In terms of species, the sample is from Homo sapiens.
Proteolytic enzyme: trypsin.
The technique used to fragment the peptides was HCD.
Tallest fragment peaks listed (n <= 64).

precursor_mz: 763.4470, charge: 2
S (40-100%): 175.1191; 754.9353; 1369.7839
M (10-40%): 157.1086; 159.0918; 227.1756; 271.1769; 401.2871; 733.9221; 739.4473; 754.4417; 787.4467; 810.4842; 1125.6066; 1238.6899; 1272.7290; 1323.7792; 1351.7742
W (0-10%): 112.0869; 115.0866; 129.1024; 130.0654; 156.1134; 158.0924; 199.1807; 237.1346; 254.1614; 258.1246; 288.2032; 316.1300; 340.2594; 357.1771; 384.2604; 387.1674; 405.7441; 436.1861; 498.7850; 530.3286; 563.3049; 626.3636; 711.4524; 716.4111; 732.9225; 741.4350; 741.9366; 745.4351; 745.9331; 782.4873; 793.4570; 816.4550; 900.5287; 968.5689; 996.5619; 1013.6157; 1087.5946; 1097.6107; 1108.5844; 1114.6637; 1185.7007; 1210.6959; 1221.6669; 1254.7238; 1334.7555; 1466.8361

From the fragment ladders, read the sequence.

For precursor m/z 763.4470 and charge 2+: neutral mass 1524.879 Da.

Beginning at water plus a proton (19.018), read the y ions from the C-terminus:
y1 175.1191: +156.1013 = R
y2 288.2032: +113.0841 = L/I
y3 401.2871: +113.0839 = L/I
y4 530.3286: +129.0415 = E
y5 716.4111: +186.0825 = W
y6 787.4467: +71.0356 = A
y7 900.5287: +113.0820 = L/I
y8 1013.6157: +113.0870 = L/I
y9 1114.6637: +101.0480 = T
y10 1185.7007: +71.0370 = A
y11 1272.7290: +87.0283 = S
y12 1369.7839: +97.0549 = P
Last y ion to MH+: 156.10 = R

The b series is read from the N-terminus and starts from a proton (1.007):
b2 254.1614: +253.1541 = a gap that may be P + R (this step gives no order)
b 626.3636: +372.2022 = residues left unassigned
b 739.4473: +113.0837 = L/I
b 810.4842: +71.0369 = A
b 996.5619: +186.0777 = W
b 1125.6066: +129.0447 = E
b 1238.6899: +113.0833 = L/I
b 1351.7742: +113.0843 = L/I
Subtracting water and the last b ion from MH+: 156.10 = R

The assignment is RPSATLIAWELLR, and calculation gives its mass as 1524.878 Da. Caveat: nothing in these steps tells L from I.

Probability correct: 0.99
Ions assigned: 112.0869 = immonium R-NH3, 157.1086 = y1-H2O, 158.0924 = y1-NH3, 159.0918 = immonium W, 175.1191 = y1, 199.1807 = internal-LI-CO, 227.1756 = internal-LI, 237.1346 = b2-NH3, 254.1614 = b2, 258.1246 = internal-AW, 271.1769 = y2-NH3, 288.2032 = y2, 316.1300 = internal-WE, 357.1771 = internal-PSAT, 384.2604 = y3-NH3, 387.1674 = internal-AWE, 401.2871 = y3, 405.7441 = b8 2+, 498.7850 = b9 2+, 530.3286 = y4, 563.3049 = b10 2+, 626.3636 = b6, 711.4524 = a7, 716.4111 = y5, 739.4473 = b7, 754.4417 = precursor-H2O 2+, 754.9353 = precursor-NH3 2+, 782.4873 = a8, 787.4467 = y6, 793.4570 = b8-NH3, 810.4842 = b8, 900.5287 = y7, 968.5689 = a9, 996.5619 = b9, 1013.6157 = y8, 1097.6107 = a10, 1108.5844 = b10-NH3, 1114.6637 = y9, 1125.6066 = b10, 1185.7007 = y10, 1210.6959 = a11, 1221.6669 = b11-NH3, 1238.6899 = b11, 1254.7238 = y11-H2O, 1272.7290 = y11, 1323.7792 = a12, 1334.7555 = b12-NH3, 1351.7742 = b12, 1369.7839 = y12